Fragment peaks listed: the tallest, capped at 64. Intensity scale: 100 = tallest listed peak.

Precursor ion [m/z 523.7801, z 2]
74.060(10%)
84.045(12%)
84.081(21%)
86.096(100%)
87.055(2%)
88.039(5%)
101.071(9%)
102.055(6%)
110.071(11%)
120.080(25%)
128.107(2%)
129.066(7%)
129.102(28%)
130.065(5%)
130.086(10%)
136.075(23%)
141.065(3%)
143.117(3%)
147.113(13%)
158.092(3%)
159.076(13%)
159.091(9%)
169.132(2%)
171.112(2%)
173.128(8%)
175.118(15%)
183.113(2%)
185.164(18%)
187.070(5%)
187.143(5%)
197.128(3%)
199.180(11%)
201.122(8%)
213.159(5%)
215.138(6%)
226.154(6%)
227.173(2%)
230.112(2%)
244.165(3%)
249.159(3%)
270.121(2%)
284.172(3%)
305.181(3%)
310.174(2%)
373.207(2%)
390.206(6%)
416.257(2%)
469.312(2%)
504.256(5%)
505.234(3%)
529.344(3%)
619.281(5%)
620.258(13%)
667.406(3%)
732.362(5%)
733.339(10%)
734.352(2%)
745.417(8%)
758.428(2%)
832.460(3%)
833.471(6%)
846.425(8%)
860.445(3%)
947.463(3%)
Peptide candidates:
1. VTLLDDTNR, probability 99%
PTMs: none | Monoisotopic mass: 1045.5404 Da | Precursor error: +5.0 ppm | Bonds covered: 7 of 8 | Taxon: Mytilus edulis | Measured neutral mass: 1045.546 Da | Residues whose order the peaks leave open: T7-N8
Ions assigned: 74.06 T immonium; 86.10 L/I immonium; 87.06 N immonium; 88.04 D immonium; 158.09 y(1)-NH3; 173.13 a(2); 175.12 y(1); 183.11 b(2)-H2O; 201.12 b(2); 390.21 y(3); 505.23 y(4); 620.26 y(5); 733.34 y(6); 846.43 y(7); 947.46 y(8)

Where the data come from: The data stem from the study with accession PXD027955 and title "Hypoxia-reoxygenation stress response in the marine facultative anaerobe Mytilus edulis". The origin of the sample is Mytilus edulis. Digestion: trypsin. MS/MS acquired on Q Exactive.